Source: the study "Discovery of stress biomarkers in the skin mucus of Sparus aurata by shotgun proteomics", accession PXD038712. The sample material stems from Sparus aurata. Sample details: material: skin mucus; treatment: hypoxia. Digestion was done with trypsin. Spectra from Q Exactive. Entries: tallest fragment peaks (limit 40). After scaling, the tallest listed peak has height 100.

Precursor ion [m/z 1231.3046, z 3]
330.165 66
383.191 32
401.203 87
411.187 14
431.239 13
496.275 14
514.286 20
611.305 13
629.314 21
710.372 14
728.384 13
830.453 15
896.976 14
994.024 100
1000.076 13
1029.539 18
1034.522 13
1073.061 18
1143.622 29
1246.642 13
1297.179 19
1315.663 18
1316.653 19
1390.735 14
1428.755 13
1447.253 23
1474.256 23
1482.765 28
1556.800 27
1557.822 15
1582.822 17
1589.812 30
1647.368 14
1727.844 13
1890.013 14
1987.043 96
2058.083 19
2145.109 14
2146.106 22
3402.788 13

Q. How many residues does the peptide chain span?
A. 35 amino acid residues.

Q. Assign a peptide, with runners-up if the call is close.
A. SLEAIDVANSVTYALSAPPHVQIGDILMRPVEQAS
Chance of being right: 0.99
Alternatives: none

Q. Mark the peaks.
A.
994.024 → y(18)^2+
1987.043 → y(18)
401.203 → b(4)
330.165 → b(3)
383.191 → b(4)-H2O
1589.812 → y(30)^2+
1143.622 → y(10)
1482.765 → y(28)^2+
1556.800 → y(14)
1474.256 → y(28)-NH3^2+
1447.253 → y(27)^2+
2146.106 → y(20) M+1
629.314 → b(6)
514.286 → b(5)
2058.083 → y(19)
1297.179 → y(24)^2+
1315.663 → y(12)
1029.539 → y(19)^2+
1073.061 → y(20)^2+
496.275 → b(5)-H2O
710.372 → b(7)-H2O
896.976 → y(16)^2+
2145.109 → y(20)
1890.013 → y(17)
1246.642 → y(23)^2+
728.384 → b(7)
1428.755 → y(13)
611.305 → b(6)-H2O
431.239 → internal-PPHV